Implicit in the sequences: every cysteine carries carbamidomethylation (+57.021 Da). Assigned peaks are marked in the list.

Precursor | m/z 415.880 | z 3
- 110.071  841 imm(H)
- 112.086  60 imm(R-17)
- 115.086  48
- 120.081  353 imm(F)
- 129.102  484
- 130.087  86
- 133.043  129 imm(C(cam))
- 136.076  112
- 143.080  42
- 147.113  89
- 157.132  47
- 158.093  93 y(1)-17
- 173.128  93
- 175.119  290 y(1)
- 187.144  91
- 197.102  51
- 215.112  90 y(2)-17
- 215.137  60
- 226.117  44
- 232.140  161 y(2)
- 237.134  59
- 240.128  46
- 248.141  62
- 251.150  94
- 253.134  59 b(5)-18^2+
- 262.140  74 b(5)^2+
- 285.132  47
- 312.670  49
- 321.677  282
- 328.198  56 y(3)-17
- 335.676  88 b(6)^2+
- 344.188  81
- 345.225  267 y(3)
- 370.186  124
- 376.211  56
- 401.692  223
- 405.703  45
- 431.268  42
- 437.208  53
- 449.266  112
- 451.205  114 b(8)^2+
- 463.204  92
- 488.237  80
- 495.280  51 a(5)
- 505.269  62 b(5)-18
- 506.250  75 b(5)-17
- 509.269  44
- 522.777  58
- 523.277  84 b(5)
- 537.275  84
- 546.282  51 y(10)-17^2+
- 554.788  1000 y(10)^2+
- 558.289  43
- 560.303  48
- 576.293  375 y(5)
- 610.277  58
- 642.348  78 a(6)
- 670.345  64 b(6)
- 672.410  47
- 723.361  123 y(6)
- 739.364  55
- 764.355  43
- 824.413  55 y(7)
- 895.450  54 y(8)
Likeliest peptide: HGRATFCALGR
Conf.: near certain
Neutral mass: 1244.618 Da

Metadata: The sample: run type: standard. Acquired with HCD fragmentation. Sample: chemically synthesised peptides.